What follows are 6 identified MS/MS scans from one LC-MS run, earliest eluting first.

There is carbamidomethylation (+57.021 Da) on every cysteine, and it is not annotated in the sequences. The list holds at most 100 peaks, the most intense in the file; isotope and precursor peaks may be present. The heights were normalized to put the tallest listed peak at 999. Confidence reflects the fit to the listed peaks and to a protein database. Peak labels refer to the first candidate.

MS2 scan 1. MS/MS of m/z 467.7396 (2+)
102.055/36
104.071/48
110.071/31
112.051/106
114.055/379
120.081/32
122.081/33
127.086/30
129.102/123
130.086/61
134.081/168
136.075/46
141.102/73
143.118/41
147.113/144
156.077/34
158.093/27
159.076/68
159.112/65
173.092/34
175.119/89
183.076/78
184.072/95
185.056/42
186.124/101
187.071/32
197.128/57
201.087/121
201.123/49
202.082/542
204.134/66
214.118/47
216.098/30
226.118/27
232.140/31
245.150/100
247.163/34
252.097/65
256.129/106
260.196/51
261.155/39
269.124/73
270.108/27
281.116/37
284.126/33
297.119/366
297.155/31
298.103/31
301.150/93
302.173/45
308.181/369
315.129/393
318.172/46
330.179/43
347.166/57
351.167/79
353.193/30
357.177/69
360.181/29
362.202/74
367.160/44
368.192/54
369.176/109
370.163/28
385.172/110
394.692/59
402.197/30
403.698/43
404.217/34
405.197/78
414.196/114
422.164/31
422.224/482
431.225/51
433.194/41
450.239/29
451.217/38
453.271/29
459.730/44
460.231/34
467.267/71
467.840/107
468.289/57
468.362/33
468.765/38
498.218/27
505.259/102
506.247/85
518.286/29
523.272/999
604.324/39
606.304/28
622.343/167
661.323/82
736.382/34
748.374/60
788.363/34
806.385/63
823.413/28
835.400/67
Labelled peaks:
mz,ion
147.113,y1
260.196,y2
518.286,y4
748.374,y6
835.400,y7
788.363,b7
129.102,y1-H2O
130.086,y1-NH3
159.112,a2
102.055,E immonium
Likeliest peptide: VSTEEELK
Conf.: strong

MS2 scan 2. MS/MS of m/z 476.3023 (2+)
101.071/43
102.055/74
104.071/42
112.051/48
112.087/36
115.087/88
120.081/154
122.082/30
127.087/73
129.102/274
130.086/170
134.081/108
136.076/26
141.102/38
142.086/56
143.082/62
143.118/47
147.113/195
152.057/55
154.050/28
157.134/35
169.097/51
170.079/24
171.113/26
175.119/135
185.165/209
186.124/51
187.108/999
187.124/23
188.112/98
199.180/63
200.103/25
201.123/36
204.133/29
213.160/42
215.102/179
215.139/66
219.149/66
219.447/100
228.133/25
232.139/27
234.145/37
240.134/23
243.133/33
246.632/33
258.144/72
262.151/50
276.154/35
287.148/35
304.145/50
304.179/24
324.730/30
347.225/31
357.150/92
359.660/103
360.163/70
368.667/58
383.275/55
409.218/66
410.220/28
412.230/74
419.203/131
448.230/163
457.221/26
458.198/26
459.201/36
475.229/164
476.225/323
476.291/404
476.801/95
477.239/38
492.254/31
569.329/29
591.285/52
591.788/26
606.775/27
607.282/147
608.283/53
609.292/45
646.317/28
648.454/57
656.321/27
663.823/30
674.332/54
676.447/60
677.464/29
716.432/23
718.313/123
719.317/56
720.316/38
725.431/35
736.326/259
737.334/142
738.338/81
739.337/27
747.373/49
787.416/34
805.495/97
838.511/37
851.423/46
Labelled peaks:
mz,ion
147.113,y1
276.154,y2
569.329,y5
725.431,y6
838.511,y7
383.275,b3
676.447,b6
805.495,b7
129.102,y1-H2O
130.086,y1-NH3
258.144,y2-H2O
199.180,a2
648.454,a6
102.055,E immonium
112.087,R-NH3 immonium
Likeliest peptide: ILRPPVEK
Conf.: strong

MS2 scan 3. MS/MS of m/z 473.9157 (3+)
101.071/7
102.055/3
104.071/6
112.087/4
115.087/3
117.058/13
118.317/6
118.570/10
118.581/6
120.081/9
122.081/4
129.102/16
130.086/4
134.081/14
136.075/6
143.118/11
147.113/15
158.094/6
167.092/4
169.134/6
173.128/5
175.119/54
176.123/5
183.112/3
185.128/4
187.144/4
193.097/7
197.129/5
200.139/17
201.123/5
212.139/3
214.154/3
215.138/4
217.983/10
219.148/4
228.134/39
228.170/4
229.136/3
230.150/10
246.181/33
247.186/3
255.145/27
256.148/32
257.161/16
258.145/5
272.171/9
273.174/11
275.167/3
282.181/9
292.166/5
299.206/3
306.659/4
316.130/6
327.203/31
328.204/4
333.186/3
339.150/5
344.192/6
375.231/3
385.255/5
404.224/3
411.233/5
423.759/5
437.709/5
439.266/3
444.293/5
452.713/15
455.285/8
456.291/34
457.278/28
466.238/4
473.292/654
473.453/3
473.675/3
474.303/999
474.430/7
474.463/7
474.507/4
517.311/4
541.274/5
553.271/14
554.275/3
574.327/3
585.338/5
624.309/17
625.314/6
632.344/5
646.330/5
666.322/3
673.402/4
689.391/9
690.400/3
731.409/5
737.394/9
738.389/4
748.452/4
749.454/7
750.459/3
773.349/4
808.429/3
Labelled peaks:
mz,ion
175.119,y1
466.238,y3
553.271,y4
624.309,y5
737.394,y6
808.429,y7
228.134,b2
541.274,b5
158.094,y1-NH3
666.322,b7-NH3
200.139,a2
257.161,a3
327.203,internal AALA
101.071,Q immonium
112.087,R-NH3 immonium
136.075,Y immonium
176.123,y1 M+1
229.136,b2 M+1
328.204,internal AALA M+1
554.275,y4 M+1
625.314,y5 M+1
Likeliest peptide: LNGQQAALASQYR
Conf.: very strong

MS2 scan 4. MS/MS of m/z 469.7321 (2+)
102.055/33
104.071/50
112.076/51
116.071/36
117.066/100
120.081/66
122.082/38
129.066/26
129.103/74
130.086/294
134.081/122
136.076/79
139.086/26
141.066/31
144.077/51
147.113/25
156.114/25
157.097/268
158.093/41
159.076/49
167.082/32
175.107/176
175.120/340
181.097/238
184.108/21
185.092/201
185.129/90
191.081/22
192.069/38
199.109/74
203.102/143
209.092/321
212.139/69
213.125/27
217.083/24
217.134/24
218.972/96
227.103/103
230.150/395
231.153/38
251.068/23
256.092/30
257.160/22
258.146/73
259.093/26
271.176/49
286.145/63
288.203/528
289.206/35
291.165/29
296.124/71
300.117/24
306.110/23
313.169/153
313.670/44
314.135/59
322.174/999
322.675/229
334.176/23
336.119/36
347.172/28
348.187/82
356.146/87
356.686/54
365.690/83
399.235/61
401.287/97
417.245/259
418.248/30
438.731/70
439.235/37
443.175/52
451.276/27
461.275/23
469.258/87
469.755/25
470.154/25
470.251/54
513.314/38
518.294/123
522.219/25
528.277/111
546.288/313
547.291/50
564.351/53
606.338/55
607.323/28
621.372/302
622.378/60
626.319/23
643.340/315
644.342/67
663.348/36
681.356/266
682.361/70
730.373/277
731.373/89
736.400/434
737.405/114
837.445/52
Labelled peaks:
mz,ion
175.120,y1
288.203,y2
417.245,y3
546.288,y4
643.340,y5
322.174,y5(2+)
730.373,y6
365.690,y6(2+)
209.092,b2
296.124,b3
522.219,b5
158.093,y1-NH3
271.176,y2-NH3
399.235,y3-H2O
528.277,y4-H2O
626.319,y5-NH3
313.169,y5-H2O(2+)
356.686,y6-H2O(2+)
191.081,b2-H2O
181.097,a2
157.097,internal PS-CO
167.082,internal PS-H2O
185.092,internal PS
199.109,internal PE-CO
227.103,internal PE
259.093,internal EE
314.135,internal SPE
356.146,internal PEE
443.175,internal SPEE
102.055,E immonium
289.206,y2 M+1
313.670,y5-H2O(2+) M+1
322.675,y5(2+) M+1
418.248,y3 M+1
547.291,y4 M+1
644.342,y5 M+1
731.373,y6 M+1
Likeliest peptide: [Gln->pyro-Glu]-QPSPEEIR
Conf.: very strong
Likely co-fragmented peptide: TTDGYLLR, 2+, precursor 469.75. Ions: b2 203.102, y3 401.287, y4 564.351, y5 621.372, y6 736.400, y7 837.445

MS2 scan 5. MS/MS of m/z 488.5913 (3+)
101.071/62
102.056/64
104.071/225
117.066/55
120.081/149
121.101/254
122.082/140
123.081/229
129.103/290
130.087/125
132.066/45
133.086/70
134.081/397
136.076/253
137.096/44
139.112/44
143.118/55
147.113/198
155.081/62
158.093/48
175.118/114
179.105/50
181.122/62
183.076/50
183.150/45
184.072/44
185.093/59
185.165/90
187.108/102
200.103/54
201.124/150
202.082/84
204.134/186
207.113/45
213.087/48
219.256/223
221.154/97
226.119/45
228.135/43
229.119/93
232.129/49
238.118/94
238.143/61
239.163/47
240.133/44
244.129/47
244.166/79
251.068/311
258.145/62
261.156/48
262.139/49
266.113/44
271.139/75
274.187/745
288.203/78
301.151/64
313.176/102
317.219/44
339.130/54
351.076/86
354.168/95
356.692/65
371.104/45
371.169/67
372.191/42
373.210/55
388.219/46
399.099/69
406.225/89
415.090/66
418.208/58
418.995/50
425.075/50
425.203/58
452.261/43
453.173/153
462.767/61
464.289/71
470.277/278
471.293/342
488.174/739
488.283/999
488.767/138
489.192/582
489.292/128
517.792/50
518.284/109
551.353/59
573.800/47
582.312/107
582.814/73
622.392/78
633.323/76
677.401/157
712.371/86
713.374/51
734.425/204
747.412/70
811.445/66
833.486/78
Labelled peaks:
mz,ion
147.113,y1
261.156,y2
313.176,y5(2+)
712.371,y6
356.692,y6(2+)
811.445,y7
406.225,y7(2+)
462.767,y8(2+)
213.087,b2
129.103,y1-H2O
130.087,y1-NH3
244.129,y2-NH3
372.191,y3-NH3
517.792,y9-H2O(2+)
518.284,y9-NH3(2+)
582.312,y10-NH3(2+)
266.113,b3-H2O
185.093,a2
101.071,Q immonium
582.814,y10-NH3(2+) M+1
713.374,y6 M+1
Likeliest peptide: [Gln->pyro-Glu]-QTAQQIVSHVQNK
Conf.: strong

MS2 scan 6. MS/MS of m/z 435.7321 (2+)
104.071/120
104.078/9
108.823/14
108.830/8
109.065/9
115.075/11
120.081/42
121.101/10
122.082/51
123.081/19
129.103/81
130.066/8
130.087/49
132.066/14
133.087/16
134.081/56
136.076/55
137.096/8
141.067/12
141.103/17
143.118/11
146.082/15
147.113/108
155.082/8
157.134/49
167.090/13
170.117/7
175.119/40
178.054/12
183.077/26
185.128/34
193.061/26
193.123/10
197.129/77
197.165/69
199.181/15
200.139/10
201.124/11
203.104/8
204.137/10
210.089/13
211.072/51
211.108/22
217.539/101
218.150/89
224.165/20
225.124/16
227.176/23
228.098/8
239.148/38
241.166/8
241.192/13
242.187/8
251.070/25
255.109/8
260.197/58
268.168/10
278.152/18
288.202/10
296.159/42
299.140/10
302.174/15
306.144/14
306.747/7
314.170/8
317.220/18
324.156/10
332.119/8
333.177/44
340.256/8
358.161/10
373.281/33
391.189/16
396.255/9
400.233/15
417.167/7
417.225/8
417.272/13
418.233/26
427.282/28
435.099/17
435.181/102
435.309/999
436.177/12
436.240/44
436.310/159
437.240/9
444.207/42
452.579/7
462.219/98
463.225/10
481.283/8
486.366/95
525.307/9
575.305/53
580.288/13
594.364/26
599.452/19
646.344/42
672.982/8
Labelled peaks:
mz,ion
147.113,y1
218.150,y2
333.177,y3
462.219,y4
575.305,y5
646.344,y6
225.124,b2
296.159,b3
129.103,y1-H2O
130.087,y1-NH3
200.139,y2-H2O
201.124,y2-NH3
444.207,y4-H2O
278.152,b3-H2O
197.129,a2
268.168,a3
314.170,internal ALE
358.161,internal LED
463.225,y4 M+1
Likeliest peptide: [Gln->pyro-Glu]-QLALEDAK
Conf.: very strong

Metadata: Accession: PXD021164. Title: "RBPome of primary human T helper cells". Source organism: Homo sapiens. The study maps RNA-binding proteins (the RBPome) of primary T helper cells by UV crosslinking followed by oligo-dT RNA interactome capture and orthogonal organic phase separation. This human RNA interactome capture subset compares UV-crosslinked with non-crosslinked CD4+ T cell blasts cultured under TH0 conditions from separate donors, plus one induced regulatory T cell sample. Experimental condition: material: CD4+ T helper cells (TH0 culture); treatment: UV crosslinking; extract: oligo-dT RNA interactome capture eluate, RNase treated. Enzyme used for proteolysis: trypsin. Fragment spectra were generated by HCD and measured on Q Exactive HF.